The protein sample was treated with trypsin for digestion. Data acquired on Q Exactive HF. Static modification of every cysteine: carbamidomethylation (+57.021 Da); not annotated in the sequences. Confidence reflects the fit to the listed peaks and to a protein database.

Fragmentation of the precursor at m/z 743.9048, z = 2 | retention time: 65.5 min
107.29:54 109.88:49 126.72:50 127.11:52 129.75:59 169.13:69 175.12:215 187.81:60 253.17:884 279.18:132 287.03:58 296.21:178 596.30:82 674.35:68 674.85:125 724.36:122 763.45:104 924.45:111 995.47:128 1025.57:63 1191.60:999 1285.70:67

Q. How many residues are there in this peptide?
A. It contains 13 residues.

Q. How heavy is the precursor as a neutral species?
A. The expression (m/z − 1.00728) × 2 evaluates to 1485.795 Da.

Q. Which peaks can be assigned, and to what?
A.
m/z 175.12: y1
m/z 279.18: b2-NH3
m/z 296.21: b2
m/z 596.30: y11++
m/z 674.35: y12++
m/z 724.36: y6
m/z 763.45: b7
m/z 924.45: y8
m/z 995.47: y9
m/z 1025.57: b9
m/z 1191.60: y11

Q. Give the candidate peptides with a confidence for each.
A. [Delta:H(2)C(2)]-LRPVAAEVYGTER (confidence 90%)